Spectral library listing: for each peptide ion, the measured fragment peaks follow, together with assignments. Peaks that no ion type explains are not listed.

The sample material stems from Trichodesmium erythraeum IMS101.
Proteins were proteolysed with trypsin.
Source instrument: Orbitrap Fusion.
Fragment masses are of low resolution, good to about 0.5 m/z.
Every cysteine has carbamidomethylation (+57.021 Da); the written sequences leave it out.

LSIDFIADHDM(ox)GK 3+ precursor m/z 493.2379
mass_to_charge = 147.09; y = 16; assignment = y1
mass_to_charge = 173.10; y = 100; assignment = a2
mass_to_charge = 201.13; y = 61; assignment = b2
mass_to_charge = 351.11; y = 31; assignment = y3
mass_to_charge = 395.12; y = 15; assignment = y7²⁺
mass_to_charge = 438.18; y = 14; assignment = b8²⁺
mass_to_charge = 451.70; y = 25; assignment = y8²⁺
mass_to_charge = 466.17; y = 26; assignment = y4
mass_to_charge = 603.23; y = 34; assignment = y5
mass_to_charge = 604.25; y = 15; assignment = y5 isotope
mass_to_charge = 671.30; y = 10; assignment = b6-H2O
mass_to_charge = 718.24; y = 34; assignment = y6
mass_to_charge = 719.29; y = 16; assignment = y6 isotope
mass_to_charge = 789.26; y = 94; assignment = y7
mass_to_charge = 790.28; y = 31; assignment = y7 isotope
mass_to_charge = 902.34; y = 41; assignment = y8
mass_to_charge = 903.38; y = 16; assignment = y8 isotope
mass_to_charge = 1049.41; y = 13; assignment = y9
mass_to_charge = 1164.43; y = 12; assignment = y10
Estimated probability: 0.99

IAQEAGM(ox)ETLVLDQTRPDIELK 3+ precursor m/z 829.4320
mass_to_charge = 147.08; y = 29; assignment = y1
mass_to_charge = 157.09; y = 33; assignment = a2
mass_to_charge = 185.10; y = 34; assignment = b2
mass_to_charge = 260.18; y = 49; assignment = y2
mass_to_charge = 313.07; y = 48; assignment = b3
mass_to_charge = 371.19; y = 28; assignment = y3-H2O
mass_to_charge = 389.16; y = 26; assignment = y3
mass_to_charge = 442.18; y = 26; assignment = b4
mass_to_charge = 502.36; y = 27; assignment = y4
mass_to_charge = 664.30; y = 28; assignment = y11²⁺
mass_to_charge = 713.94; y = 26; assignment = y12²⁺
mass_to_charge = 714.37; y = 57; assignment = y6
mass_to_charge = 770.40; y = 27; assignment = y13²⁺
mass_to_charge = 821.44; y = 25; assignment = y14²⁺
mass_to_charge = 870.42; y = 34; assignment = y7
mass_to_charge = 987.91; y = 55; assignment = y17²⁺
mass_to_charge = 1023.40; y = 42; assignment = y18²⁺
mass_to_charge = 1099.47; y = 59; assignment = y9
mass_to_charge = 1100.45; y = 29; assignment = y9 isotope
mass_to_charge = 1196.55; y = 28; assignment = y10-H2O
mass_to_charge = 1214.51; y = 53; assignment = y10
mass_to_charge = 1215.59; y = 30; assignment = y10 isotope
mass_to_charge = 1327.64; y = 100; assignment = y11
mass_to_charge = 1328.65; y = 87; assignment = y11 isotope
mass_to_charge = 1426.71; y = 38; assignment = y12
mass_to_charge = 1427.67; y = 35; assignment = y12 isotope
mass_to_charge = 1539.81; y = 32; assignment = y13
Estimated probability: 0.99

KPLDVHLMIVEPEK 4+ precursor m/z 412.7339
mass_to_charge = 147.15; y = 52; assignment = y1
mass_to_charge = 226.20; y = 12; assignment = b2
mass_to_charge = 276.12; y = 30; assignment = y2
mass_to_charge = 345.68; y = 87; assignment = b6²⁺
mass_to_charge = 373.16; y = 46; assignment = y3
mass_to_charge = 374.20; y = 14; assignment = y3 isotope
mass_to_charge = 402.23; y = 100; assignment = b7²⁺
mass_to_charge = 454.15; y = 14; assignment = b4
mass_to_charge = 467.73; y = 48; assignment = b8²⁺
mass_to_charge = 548.22; y = 12; assignment = y9²⁺
mass_to_charge = 553.29; y = 29; assignment = b5
mass_to_charge = 690.34; y = 83; assignment = b6
mass_to_charge = 803.50; y = 13; assignment = b7
Estimated probability: 0.99